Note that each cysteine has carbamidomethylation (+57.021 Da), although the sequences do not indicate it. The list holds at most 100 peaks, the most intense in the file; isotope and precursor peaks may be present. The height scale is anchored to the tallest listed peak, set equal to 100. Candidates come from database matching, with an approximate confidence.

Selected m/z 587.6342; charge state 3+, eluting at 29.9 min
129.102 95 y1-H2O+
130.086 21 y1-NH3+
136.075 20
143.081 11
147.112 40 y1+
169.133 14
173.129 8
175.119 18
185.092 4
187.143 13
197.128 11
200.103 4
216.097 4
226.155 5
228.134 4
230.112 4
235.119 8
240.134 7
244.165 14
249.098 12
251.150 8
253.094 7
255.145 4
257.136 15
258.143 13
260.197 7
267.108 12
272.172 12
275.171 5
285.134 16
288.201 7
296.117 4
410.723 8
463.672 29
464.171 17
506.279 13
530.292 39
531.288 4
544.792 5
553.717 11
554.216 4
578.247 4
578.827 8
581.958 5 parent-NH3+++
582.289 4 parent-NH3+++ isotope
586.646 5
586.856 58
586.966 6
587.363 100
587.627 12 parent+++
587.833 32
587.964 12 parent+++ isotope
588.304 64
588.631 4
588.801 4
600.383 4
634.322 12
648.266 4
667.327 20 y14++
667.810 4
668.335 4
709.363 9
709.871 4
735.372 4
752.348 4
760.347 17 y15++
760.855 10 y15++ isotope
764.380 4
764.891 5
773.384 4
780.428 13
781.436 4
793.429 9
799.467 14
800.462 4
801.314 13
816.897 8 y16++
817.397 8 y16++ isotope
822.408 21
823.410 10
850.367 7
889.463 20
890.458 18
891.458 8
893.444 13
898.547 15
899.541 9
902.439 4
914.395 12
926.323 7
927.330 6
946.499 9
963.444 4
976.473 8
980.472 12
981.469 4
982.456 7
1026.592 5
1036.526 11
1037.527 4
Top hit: KLWGVDEGGSKDEGGVK - 0.75; or something unlisted - 0.25
Further peaks fit a co-eluting peptide: HFSDGEQIIK (2+), giving 260.197 y2+, 285.134 b2+, 801.314 b7+, 889.463 y8+, 914.395 b8+, 1036.526 y9+

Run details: Organism: Nasonia vitripennis. Digestion: trypsin. Mass spectrometer used: Q Exactive HF.